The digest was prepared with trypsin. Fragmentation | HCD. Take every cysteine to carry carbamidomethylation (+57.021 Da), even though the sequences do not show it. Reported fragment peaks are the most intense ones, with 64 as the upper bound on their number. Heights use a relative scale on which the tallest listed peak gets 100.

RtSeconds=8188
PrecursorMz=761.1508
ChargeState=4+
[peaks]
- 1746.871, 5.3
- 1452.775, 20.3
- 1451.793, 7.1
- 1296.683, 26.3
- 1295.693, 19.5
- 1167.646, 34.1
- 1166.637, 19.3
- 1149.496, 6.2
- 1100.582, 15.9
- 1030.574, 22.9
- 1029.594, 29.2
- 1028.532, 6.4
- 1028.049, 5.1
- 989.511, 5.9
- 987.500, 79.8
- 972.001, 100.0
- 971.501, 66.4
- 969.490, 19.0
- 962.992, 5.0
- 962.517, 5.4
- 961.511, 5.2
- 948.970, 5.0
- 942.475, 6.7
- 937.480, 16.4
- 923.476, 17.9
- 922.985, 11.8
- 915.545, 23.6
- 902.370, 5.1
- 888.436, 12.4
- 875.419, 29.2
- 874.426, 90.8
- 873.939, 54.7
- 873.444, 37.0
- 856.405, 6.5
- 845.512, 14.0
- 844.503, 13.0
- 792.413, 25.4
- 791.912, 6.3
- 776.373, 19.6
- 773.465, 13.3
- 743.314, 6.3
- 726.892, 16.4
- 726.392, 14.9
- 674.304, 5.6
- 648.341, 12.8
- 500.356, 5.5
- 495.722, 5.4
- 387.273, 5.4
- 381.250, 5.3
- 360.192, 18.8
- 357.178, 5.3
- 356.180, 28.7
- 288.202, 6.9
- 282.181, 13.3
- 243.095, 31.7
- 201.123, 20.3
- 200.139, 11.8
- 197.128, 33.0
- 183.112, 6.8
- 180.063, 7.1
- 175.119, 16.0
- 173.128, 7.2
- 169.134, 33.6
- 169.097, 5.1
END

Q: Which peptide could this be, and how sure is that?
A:
* VKDDSESLLLPVYMGVEHNAASWLVLR [confident]

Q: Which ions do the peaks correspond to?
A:
| m/z | ion |
|---|---|
| 169.134 | internal-PV-28 |
| 173.128 | internal-SL-28 |
| 175.119 | y1 |
| 183.112 | internal-SL-18 |
| 197.128 | internal-PV |
| 201.123 | internal-SL |
| 288.202 | y2 |
| 360.192 | internal-PVY |
| 387.273 | y3 |
| 500.356 | y4 |
| 648.341 | y11^2 |
| 674.304 | b6 |
| 726.392 | y13^2 |
| 726.892 | y13^2 isotope |
| 743.314 | b7-18 |
| 773.465 | y6 |
| 791.912 | y14^2 |
| 844.503 | y7 |
| 845.512 | y7 isotope |
| 856.405 | b8-18 |
| 873.444 | y15^2 |
| 873.939 | b16^2 |
| 874.426 | b8 |
| 915.545 | y8 |
| 922.985 | y16^2 |
| 962.517 | y17-18^2 |
| 962.992 | y17-17^2 |
| 969.490 | b9-18 |
| 971.501 | y17^2 |
| 972.001 | y17^2 isotope |
| 987.500 | b9 |
| 1028.049 | y18^2 |
| 1029.594 | y9 |
| 1100.582 | b10 |
| 1166.637 | y10 |
| 1295.693 | y11 |
| 1296.683 | b12 |
| 1451.793 | y13 |
| 1746.871 | b16 |